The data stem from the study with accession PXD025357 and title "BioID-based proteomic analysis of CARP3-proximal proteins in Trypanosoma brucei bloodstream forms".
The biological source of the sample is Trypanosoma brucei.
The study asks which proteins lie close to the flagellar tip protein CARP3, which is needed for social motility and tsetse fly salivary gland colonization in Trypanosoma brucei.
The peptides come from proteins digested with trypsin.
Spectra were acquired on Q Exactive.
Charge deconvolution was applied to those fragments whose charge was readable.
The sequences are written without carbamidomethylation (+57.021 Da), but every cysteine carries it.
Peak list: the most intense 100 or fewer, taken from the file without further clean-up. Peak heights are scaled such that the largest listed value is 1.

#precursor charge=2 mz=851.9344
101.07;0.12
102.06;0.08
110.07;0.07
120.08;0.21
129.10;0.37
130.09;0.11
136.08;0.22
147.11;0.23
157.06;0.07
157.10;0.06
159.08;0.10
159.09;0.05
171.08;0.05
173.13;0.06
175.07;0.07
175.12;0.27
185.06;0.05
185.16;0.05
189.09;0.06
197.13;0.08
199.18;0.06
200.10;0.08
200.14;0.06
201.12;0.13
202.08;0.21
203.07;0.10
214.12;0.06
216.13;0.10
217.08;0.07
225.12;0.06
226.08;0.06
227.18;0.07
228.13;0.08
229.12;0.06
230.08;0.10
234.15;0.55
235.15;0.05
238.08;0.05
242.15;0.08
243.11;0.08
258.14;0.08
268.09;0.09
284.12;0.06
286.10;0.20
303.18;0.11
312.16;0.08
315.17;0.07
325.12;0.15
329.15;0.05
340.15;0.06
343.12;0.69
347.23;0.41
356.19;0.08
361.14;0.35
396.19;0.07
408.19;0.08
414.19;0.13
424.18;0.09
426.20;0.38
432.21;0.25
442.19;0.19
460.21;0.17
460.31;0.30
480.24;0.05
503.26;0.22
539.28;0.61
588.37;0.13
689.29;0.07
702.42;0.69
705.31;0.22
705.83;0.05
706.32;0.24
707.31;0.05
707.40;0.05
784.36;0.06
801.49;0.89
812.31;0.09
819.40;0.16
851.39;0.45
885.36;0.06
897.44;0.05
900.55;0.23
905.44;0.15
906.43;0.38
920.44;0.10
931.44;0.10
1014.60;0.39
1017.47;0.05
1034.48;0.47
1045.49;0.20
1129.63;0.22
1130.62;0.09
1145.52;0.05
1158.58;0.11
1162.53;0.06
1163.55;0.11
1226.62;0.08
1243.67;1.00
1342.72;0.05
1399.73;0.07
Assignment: DSTGVNDNVVNQLLSK
ID confidence: 99%
Modified residues: none; Explained intensity: 55%; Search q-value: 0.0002; Protein: Vesicle-fusing ATPase (TB927.1.1560, Q4GZ63); Taxon: Trypanosoma brucei; Residues the ladder does not order: D1-S2, T3-G4
Assignments:
  147.11 y1 +K
  234.15 y2 +S
  347.23 y3 +L
  460.31 y4 +L
  588.37 y5 +Q
  702.42 y6 +N
  801.49 y7 +V
  900.55 y8 +V
  1014.60 y9 +N
  1129.63 y10 +D
  1243.67 y11 +N
  203.07 b2 +DS
  361.14 b4 +TG
  460.21 b5 +V
  129.10 y1-H2O
  130.09 y1-NH3
  216.13 y2-H2O
  185.06 b2-H2O
  286.10 b3-H2O
  343.12 b4-H2O
  442.19 b5-H2O
  885.36 b9-NH3
  175.07 a2
  432.21 a5
  157.10 internal GV
  159.08 internal TG
  171.08 internal ST-H2O
  173.13 internal LS-CO
  189.09 internal ST
  199.18 internal LL-CO
  201.12 internal LS
  202.08 internal ND-CO
  214.12 internal VN
  227.18 internal LL
  230.08 internal ND
  242.15 internal QL
  243.11 internal NQ
  258.14 internal TGV
  329.15 internal VND
  356.19 internal NQL
  101.07 imm Q
  235.15 y2 M+1